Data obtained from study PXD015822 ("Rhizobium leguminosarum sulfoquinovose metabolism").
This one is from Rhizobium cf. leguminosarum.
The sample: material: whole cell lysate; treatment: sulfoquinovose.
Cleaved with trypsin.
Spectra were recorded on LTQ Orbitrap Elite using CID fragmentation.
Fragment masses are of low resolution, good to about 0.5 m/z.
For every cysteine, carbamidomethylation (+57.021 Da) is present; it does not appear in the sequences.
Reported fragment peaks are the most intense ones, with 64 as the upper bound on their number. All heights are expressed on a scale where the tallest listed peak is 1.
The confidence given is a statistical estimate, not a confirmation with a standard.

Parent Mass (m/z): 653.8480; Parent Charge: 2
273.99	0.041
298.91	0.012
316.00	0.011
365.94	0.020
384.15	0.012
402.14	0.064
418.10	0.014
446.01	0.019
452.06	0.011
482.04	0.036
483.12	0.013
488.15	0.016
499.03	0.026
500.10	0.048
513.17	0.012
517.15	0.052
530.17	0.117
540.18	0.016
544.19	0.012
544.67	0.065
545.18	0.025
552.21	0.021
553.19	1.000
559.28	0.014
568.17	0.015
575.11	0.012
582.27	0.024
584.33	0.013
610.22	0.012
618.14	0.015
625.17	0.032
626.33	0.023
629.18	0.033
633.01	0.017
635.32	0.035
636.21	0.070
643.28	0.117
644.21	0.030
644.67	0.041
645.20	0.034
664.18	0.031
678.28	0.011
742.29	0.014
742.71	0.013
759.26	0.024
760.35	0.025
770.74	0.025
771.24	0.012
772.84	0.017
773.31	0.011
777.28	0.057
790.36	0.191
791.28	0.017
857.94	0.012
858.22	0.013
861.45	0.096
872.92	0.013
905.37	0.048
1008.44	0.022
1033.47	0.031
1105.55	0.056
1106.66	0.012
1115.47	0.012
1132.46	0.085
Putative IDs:
1) SNPFAFLQQVR	0.99
Modified residues: none; Theoretical neutral mass: 1305.6830 Da; Precursor mass error: -1.2 ppm; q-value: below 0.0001; Order not shown by the fragments: S1-N2
Annotated peaks: y2 at 273.99; y3 at 402.14; b5-H2O at 499.03; b5-NH3 at 500.10; b5 at 517.15; y4 at 530.17; y9++ at 553.19; a6 at 636.21; y5 at 643.28; y5 isotope at 644.21; b6 at 664.18; b7-H2O at 759.26; b7-NH3 at 760.35; b7 at 777.28; y6 at 790.36; y6 isotope at 791.28; y7 at 861.45; b8 at 905.37; y8 at 1008.44; b9 at 1033.47; y9 at 1105.55; y9 isotope at 1106.66; b10 at 1132.46